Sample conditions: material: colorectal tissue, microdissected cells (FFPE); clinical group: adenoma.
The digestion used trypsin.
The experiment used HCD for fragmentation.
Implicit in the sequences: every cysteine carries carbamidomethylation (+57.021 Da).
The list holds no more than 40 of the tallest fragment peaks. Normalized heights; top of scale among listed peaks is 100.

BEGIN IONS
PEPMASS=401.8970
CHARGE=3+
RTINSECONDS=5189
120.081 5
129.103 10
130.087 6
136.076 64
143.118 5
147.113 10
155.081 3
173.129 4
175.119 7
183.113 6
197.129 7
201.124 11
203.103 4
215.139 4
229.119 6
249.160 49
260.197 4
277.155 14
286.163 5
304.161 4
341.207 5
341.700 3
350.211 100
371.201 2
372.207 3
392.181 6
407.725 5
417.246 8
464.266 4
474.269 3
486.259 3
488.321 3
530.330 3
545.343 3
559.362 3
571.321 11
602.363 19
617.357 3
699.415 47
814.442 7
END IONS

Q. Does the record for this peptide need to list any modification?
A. No modification to report.

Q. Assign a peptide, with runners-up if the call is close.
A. LYLDPGLREK 99%

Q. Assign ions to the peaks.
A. 129.10: y1-H2O | 130.09: y1-NH3 | 136.08: imm(Y) | 147.11: y1 | 155.08: internal PG | 201.12: internal LD-CO | 229.12: internal LD | 249.16: a2 | 277.16: b2 | 341.21: y6-H2O^2+ | 341.70: y6-NH3^2+ | 350.21: y6^2+ | 392.18: internal YLD | 407.73: y7^2+ | 464.27: y8^2+ | 545.34: y4 | 602.36: y5 | 699.42: y6 | 814.44: y7

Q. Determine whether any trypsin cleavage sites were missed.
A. No cut occurred after R8, so the count is 1.

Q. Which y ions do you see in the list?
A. y1, y4, y5, y6, y7 and y8.